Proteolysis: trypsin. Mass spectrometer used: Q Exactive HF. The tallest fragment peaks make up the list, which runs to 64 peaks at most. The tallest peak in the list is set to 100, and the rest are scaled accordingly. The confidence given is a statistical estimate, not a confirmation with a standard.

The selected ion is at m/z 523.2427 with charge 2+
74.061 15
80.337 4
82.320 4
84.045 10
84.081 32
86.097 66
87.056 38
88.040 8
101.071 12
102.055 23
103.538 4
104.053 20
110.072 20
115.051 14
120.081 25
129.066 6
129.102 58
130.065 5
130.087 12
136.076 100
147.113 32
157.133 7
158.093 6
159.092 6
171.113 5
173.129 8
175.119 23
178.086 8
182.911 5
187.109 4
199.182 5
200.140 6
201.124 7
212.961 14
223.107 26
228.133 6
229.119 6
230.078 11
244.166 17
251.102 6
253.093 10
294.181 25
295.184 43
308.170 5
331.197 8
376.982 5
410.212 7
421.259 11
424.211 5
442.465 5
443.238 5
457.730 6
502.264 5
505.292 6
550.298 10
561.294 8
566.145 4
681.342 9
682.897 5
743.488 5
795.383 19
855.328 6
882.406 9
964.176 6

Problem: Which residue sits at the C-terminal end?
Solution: Arginine, i.e. R.

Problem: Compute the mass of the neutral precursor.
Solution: That works out to 1044.471 Da: (m/z − 1.00728) × 2.

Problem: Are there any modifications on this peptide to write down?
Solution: Negative.

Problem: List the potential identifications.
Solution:
1. YSNMEFVR (near certain)

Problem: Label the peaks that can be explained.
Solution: 84.05 is immonium E-H2O, 87.06 is immonium N, 102.06 is immonium E, 104.05 is immonium M, 120.08 is immonium F, 136.08 is immonium Y, 158.09 is y1-NH3, 175.12 is y1, 223.11 is a2, 251.10 is b2, 421.26 is y3, 550.30 is y4, 681.34 is y5, 795.38 is y6, 882.41 is y7

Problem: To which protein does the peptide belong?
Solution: KIAA0930 (KIAA0930, A0AAA9STC6), residues 289 to 296.

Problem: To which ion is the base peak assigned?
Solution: You are looking at immonium Y at m/z 136.076, which corresponds to the immonium ion of tyrosine.